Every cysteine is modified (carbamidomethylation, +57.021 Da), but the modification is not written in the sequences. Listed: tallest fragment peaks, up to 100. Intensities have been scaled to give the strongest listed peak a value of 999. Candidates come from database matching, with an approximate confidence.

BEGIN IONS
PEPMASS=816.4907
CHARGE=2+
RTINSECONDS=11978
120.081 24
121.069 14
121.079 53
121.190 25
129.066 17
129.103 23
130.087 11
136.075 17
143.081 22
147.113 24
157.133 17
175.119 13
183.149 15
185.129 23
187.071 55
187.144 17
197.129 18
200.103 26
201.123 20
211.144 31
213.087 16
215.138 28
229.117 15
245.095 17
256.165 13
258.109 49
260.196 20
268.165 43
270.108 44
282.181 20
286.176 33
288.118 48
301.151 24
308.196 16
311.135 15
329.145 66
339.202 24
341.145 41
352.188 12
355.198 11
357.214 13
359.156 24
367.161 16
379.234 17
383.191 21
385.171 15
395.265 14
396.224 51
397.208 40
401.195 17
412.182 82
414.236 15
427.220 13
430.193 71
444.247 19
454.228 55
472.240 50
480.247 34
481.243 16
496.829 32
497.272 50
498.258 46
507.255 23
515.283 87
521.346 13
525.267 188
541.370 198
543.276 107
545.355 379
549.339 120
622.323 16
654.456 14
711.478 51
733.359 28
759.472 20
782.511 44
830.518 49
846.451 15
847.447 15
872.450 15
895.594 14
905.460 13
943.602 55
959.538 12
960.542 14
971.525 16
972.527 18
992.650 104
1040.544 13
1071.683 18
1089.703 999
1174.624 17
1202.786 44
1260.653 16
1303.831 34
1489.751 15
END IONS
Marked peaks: y1 +K at 147.113 | y2 +I at 260.196 | y5 +PLA at 541.370 | y6 +I at 654.456 | y7 +G at 711.478 | y8 +A at 782.511 | y9 +L at 895.594 | y10 +P at 992.650 | y10^2+ at 496.829 | y11 +P at 1089.703 | y11^2+ at 545.355 | y12 +L at 1202.786 | y13 +T at 1303.831 | b2 +AA at 143.081 | b3 +G at 200.103 | b4 +E at 329.145 | b5 +T at 430.193 | b6 +L at 543.276 | y1-18 at 129.103 | y1-17 at 130.087 | b4-18 at 311.135 | b5-18 at 412.182 | b6-18 at 525.267 | b7-18 at 622.323 | a4 at 301.151 | a6 at 515.283 | internal AG at 129.066 | internal LA-28 at 157.133 | internal LP-28 at 183.149 | internal LA at 185.129 | internal GE at 187.071 | internal TL-28 at 187.144 | internal TL-18 at 197.129 | internal LP at 211.144 | internal TL at 215.138 | internal AGE at 258.109 | internal GIP at 268.165 | internal GET-18 at 270.108 | internal PLA at 282.181 | internal GET at 288.118 | internal LPP at 308.196 | internal PLAG at 339.202 | internal AGET at 359.156 | internal PPLA at 379.234 | internal IPLA at 395.265 | internal PPLAGI at 549.339
Assignment: AAGETLPPLAGIPLAIK (confidence 99%)
PTMs: none | Elemental formula: C76H130N18O21 | Share of listed intensity explained: 74% | Cleavages seen: 13 of 16 | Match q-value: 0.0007 | Residues whose order the peaks leave open: P13-A15

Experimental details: Sample details: organism: Synechococcus; treatment: cyanophage infection. Protease used: trypsin. The mass spectrometer used was Q Exactive, with HCD as the fragmentation method.